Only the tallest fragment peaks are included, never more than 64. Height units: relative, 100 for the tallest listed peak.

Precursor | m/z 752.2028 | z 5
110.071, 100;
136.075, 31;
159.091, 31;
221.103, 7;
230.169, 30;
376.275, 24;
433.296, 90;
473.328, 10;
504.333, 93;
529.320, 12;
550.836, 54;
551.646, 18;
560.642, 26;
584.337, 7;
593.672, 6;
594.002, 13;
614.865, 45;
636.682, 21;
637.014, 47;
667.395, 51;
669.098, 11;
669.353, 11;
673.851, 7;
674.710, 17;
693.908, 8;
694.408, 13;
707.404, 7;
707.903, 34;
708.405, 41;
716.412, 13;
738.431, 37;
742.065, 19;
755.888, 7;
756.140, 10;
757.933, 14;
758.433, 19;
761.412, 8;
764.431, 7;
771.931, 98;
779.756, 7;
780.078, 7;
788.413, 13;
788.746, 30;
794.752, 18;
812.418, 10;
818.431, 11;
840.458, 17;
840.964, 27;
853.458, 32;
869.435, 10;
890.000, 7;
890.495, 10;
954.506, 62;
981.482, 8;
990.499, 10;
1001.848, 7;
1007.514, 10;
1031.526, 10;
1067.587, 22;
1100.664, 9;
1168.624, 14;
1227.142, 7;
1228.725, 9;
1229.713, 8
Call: (tmt)-YRPLILDQWQHVELSDGTAHTITDAYAGK(tmt) - 99%
Modified residues: a TMT 6/10/11-plex tag on the N-terminus and a TMT 6/10/11-plex tag on K29
Calculated mass: 3755.9677 Da
Intensity explained: 73%
Bond coverage: 15 of 28
Order not shown by the fragments: Y1-D7, L14-T21
Explained peaks:
110.071: imm. H
136.075: imm. Y
159.091: imm. W
230.169: cleaved tag
376.275: y1
433.296: y2
504.333: y3
550.836: b7^2
560.642: b11^3
593.672: b12^3
594.002: b12^3 isotope
614.865: b8^2
636.682: b13^3
637.014: b13^3 isotope
667.395: y4
707.903: b9^2
708.405: b9^2 isotope
738.431: y5
771.931: b10^2
840.458: b11^2
840.964: b11^2 isotope
853.458: y6
890.000: b12^2
890.495: b12^2 isotope
954.506: y7
981.482: y17-NH3^2
1067.587: y8
1100.664: b7
1228.725: b8

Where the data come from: Species listed for the study: Homo sapiens and Mus musculus. Sample conditions: method: TMT isobaric labelling, high pH reversed-phase fractionation, nanoLC-MS/MS DDA; fraction: fraction 3. Peptides were produced with trypsin as the protease. Fragmentation technique: HCD.